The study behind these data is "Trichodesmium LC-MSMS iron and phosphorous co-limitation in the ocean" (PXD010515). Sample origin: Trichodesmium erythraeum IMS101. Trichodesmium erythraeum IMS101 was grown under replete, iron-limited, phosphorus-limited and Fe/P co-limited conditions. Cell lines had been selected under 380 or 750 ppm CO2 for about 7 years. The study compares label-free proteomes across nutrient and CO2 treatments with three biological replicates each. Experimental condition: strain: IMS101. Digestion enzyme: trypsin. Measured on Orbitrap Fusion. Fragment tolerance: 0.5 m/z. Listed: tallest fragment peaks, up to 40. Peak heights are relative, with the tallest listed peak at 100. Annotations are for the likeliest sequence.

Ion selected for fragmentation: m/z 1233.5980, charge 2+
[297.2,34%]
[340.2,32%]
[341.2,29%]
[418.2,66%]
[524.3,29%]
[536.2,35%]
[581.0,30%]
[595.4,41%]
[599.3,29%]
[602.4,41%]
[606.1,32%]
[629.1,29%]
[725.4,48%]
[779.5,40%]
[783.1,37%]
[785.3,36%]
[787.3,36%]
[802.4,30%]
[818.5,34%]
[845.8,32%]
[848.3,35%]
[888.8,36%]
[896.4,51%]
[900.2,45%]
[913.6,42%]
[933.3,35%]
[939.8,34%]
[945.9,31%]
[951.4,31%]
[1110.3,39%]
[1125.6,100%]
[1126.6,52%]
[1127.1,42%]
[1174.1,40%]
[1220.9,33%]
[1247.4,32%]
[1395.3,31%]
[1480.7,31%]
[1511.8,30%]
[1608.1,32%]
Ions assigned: 1125.6 (y11), 418.2 (y4 or b4), 1126.6 (y11 13C), 602.4 (y6), 802.4 (y8), 581.0 (b5), 1511.8 (y14)
Peptide call: SSQDYTSDAEKEPIIAEAIAEAK
Confidence: 90%
Elemental formula: C105H168N26O42
Monoisotopic mass: 2465.1809 Da
Precursor error: +0.2 ppm
Bond coverage: 5 of 22
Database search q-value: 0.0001
Protein: UspA (Tery_4503, Q10W85)
Residues: 185-207
Organism: Trichodesmium erythraeum
Measured neutral mass: 2465.181 Da
Residues the ladder does not order: S1-Y5, T6-A9, E10-E12, P13-I15, A16-E17, A18-K23